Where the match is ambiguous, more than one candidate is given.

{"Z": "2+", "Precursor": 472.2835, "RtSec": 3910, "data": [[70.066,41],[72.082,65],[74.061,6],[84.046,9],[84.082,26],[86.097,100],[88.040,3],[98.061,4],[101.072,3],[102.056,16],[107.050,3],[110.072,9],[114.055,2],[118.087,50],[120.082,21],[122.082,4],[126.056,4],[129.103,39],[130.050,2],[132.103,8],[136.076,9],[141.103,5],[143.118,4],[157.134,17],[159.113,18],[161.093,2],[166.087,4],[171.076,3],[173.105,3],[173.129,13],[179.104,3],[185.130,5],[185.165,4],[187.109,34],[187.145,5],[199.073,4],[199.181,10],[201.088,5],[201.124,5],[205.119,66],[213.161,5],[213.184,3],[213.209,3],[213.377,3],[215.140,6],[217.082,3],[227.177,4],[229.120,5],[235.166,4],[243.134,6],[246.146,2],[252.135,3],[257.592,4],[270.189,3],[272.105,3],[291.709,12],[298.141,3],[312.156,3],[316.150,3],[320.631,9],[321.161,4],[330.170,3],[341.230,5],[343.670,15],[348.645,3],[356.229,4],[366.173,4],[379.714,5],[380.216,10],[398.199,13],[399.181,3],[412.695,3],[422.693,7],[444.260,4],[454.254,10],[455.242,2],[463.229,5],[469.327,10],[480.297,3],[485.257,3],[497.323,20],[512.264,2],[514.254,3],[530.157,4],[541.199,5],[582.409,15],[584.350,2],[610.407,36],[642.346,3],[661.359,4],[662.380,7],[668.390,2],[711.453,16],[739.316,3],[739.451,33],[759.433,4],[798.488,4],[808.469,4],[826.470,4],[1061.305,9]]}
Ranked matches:
#1 ALRGVLESV [near certain, 99%]
Elemental formula: C41H74N12O13; Error: +2.8 ppm; Matched intensity: 54%; Bonds covered: 6 of 8; From protein: Rho GTPase-activating protein 5 (ARHGAP5, Q13017); Position in protein: 749-757; Species: Homo sapiens
Assignments:
| m/z | ion |
|---|---|
| 86.097 | imm(L/I) |
| 205.119 | y2 |
| 72.082 | imm(V) |
| 118.087 | y1 |
| 610.407 | b6 |
| 187.109 | y2-H2O |
| 739.451 | b7 |
| 497.323 | b5 |
| 157.134 | a2 |
| 711.453 | a7 |
| 102.056 | imm(E) |
| 582.409 | a6 |
| 469.327 | a5 |
| 84.046 | imm(E-H2O) |
| 215.140 | int(LE-CO) |
| 243.134 | int(LE) |
| 185.130 | b2 |
| 341.230 | b3 |
| 213.161 | int(VL) |
| 199.073 | int(ES-H2O) |
| 808.469 | b8-H2O |
| 759.433 | y7 |
| 798.488 | a8 |
| 826.470 | b8 |
| 185.165 | int(VL-CO) |
| 316.150 | y3-H2O |
| 312.156 | int(LES-H2O) |
| 480.297 | b5-NH3 |
| 217.082 | int(ES) |
| 330.170 | int(LES) |

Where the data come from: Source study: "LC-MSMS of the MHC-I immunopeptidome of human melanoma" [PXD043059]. Origin (species): Homo sapiens. Conditions of this sample: extract: MHC class I immunoprecipitated peptides. Note that the peptides were measured with no protease digestion. The experiment used orbitrap as its mass spectrometer.